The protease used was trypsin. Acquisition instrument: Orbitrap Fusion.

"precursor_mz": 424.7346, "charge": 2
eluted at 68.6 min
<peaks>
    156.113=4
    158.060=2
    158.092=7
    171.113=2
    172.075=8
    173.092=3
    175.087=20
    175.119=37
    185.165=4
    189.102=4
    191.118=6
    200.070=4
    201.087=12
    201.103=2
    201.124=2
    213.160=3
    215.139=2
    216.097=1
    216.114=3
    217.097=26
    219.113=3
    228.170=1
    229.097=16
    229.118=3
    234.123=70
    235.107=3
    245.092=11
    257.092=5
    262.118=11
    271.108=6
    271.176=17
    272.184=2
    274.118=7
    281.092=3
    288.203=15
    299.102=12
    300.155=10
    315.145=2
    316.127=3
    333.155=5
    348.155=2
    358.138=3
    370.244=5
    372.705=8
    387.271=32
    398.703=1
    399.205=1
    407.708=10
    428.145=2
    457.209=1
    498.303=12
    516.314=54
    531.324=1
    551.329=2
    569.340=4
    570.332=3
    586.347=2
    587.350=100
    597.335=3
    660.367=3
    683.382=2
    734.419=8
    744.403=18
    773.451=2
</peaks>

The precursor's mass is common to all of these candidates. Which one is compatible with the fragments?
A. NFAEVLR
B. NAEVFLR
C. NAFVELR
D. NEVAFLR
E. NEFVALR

It is A, NFAEVLR. Matched ions (b and y): 8 for A, 3 for B, 5 for C, 3 for D and 3 for E.

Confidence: 99%
Labelled peaks:
y1-NH3: 158.092
internal AE-CO: 173.092
y1: 175.119
internal VL-CO: 185.165
internal FA-CO: 191.118
internal AE: 201.087
internal EV-CO: 201.124
internal VL: 213.160
internal FA: 219.113
internal EV: 229.118
a2: 234.123
b2-NH3: 245.092
b2: 262.118
y2-NH3: 271.176
y2: 288.203
internal AEV: 300.155
b3-H2O: 315.145
b3-NH3: 316.127
b3: 333.155
internal FAE: 348.155
y3-NH3: 370.244
y3: 387.271
y4-H2O: 498.303
y4: 516.314
y5-H2O: 569.340
y5: 587.350
y6: 734.419